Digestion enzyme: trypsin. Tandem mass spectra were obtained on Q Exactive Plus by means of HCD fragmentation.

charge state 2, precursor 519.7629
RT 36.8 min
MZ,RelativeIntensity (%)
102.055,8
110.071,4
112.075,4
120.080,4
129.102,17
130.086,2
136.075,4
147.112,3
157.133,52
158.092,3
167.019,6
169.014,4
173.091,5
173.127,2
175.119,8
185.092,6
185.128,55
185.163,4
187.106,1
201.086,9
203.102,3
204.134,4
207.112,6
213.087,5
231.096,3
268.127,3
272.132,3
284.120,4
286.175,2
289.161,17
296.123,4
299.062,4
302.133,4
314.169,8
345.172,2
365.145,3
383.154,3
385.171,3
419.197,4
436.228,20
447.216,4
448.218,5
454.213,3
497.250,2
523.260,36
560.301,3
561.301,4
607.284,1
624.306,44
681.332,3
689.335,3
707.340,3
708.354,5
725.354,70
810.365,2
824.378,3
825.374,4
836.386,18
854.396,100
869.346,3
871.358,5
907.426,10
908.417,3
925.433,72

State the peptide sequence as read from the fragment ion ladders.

The 2+ precursor at m/z 519.7629 corresponds to a neutral mass of 1037.511 Da.

y series, C-terminal residue first, counted from water plus a proton (19.018):
y1 175.119: +156.101 = R
y? 289.161: +114.042 = a mass that would fit N, or G + G
y? 436.228: +147.067 = F
y? 523.260: +87.032 = S
y? 624.306: +101.046 = T
y? 725.354: +101.048 = T
y? 854.396: +129.042 = E
y? 925.433: +71.037 = A
From the last y ion up to MH+: 113.09 = L/I

b ions: N-terminus first, starting mass one proton (1.007):
b2 185.128: +184.121 = a gap (could be A + L/I, in either order)
b3 314.169: +129.041 = E

What the steps support is LAETTSF<114.042>R; they leave the rest open. I and L are not distinguished.

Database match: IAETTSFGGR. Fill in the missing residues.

114.042 = GG (calculated 114.043)
Total: 1037.514 Da calculated, 1037.511 Da from the precursor.

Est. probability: 0.99
Matched peaks:
175.12  y1+
289.16  y3+
436.23  y4+
523.26  y5+
624.31  y6+
725.35  y7+
854.40  y8+
925.43  y9+
185.13  b2+
314.17  b3+
158.09  y1-NH3+
272.13  y3-NH3+
419.20  y4-NH3+
607.28  y6-NH3+
707.34  y7-H2O+
836.39  y8-H2O+
907.43  y9-H2O+
454.21  y9-H2O++
157.13  a2+
286.18  a3+
173.09  AE-CO internal
185.09  TT-H2O internal
201.09  AE internal
203.10  TT internal
213.09  ET-H2O internal
231.10  ET internal
284.12  AET-H2O internal
302.13  AET internal
102.06  imm. E
120.08  imm. F